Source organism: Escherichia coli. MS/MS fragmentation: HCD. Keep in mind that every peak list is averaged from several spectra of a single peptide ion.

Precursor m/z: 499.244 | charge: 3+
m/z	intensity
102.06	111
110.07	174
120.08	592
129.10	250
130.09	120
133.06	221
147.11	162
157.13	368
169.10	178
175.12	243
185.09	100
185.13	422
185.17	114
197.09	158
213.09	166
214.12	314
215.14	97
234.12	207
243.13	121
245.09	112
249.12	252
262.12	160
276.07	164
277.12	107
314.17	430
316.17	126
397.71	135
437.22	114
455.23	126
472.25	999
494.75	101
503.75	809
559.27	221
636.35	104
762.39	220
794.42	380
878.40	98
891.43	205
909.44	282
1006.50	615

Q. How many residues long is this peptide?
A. The peptide is 13 residues long.

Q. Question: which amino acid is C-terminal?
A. K, that is, lysine.

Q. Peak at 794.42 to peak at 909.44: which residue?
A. Observed difference: 115.02. Matching residue: aspartate (D). Residue mass: 115.03.

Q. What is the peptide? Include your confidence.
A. VNFEPDSAFRGEK
Assignment confidence: 99%

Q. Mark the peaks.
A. 147.11 y1; 636.35 y5; 794.42 y7; 397.71 y7++; 909.44 y8; 455.23 y8++; 1006.50 y9; 503.75 y9++; 214.12 b2; 129.10 y1-H2O; 130.09 y1-NH3; 472.25 y4-NH3; 891.43 y8-H2O; 494.75 y9-H2O++; 559.27 y10-H2O++; 197.09 b2-NH3; 185.09 int. PD-CO; 213.09 int. PD; 234.12 int. NF-CO; 249.12 int. FE-CO; 262.12 int. NF; 277.12 int. FE; 102.06 imm E; 120.08 imm F

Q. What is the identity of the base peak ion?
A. m/z 472.25 is due to y4-NH3, that is, the last 4 residues (RGEK), charge 1+ after loss of ammonia.

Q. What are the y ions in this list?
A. y1, y5, y7, y8 and y9.

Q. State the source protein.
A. Ribonuclease R (rnr, P21499), residues 761 to 773.